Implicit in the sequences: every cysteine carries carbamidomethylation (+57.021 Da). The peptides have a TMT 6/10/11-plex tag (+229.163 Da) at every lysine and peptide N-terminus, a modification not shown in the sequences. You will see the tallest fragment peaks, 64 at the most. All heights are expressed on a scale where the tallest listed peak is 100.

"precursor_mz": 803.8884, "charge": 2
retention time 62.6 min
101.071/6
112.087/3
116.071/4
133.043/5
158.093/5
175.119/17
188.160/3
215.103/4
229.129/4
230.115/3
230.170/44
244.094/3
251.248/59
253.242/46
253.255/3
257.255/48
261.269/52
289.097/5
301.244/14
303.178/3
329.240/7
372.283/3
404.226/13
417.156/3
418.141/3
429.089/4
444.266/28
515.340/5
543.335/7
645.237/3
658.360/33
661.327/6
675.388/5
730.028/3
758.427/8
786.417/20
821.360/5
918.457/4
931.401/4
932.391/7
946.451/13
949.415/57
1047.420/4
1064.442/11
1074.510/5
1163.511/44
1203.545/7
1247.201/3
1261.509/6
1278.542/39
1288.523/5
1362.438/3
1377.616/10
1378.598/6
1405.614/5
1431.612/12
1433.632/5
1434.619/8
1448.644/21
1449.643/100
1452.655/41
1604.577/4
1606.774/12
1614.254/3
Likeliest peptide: VDVDQCQETGAR [99%]
Mods: only the fixed ones | Theoretical neutral mass: 1605.7620 Da | Matched intensity: 49% | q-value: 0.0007 | Organism: Mytilus galloprovincialis | Order taken from the database: G10-A11
Fragment annotation: 175.119 is y1; 303.178 is y3; 404.226 is y4; 661.327 is y6; 821.360 is y7; 949.415 is y8; 1064.442 is y9; 1163.511 is y10; 1278.542 is y11; 329.240 is b1; 444.266 is b2; 543.335 is b3; 658.360 is b4; 786.417 is b5; 946.451 is b6; 1074.510 is b7; 1203.545 is b8; 158.093 is y1-NH3; 229.129 is y2-NH3; 931.401 is y8-H2O; 932.391 is y8-NH3; 1047.420 is y9-NH3; 1261.509 is y11-NH3; 301.244 is a1; 515.340 is a3; 758.427 is a5; 918.457 is a6; 1606.774 is parent; 230.115 is TGA internal; 417.156 is QCQ internal; 418.141 is CQE internal; 101.071 is imm(Q); 112.087 is imm(R-NH3); 133.043 is imm(C(cam)); 230.170 is cleaved tag

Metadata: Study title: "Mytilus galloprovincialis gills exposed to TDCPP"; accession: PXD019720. The sample material stems from Mytilus galloprovincialis. Conditions of this sample: run type: fraction series; material: gills; mixed conditions: control, solvent control (acetone) and TDCPP 10 µg/L at 7 and 28 days; extract: high pH reversed-phase peptide fraction; fraction: fraction 1. The protein sample was treated with trypsin for digestion. The mass spectrometer used for acquisition was LTQ Orbitrap Elite.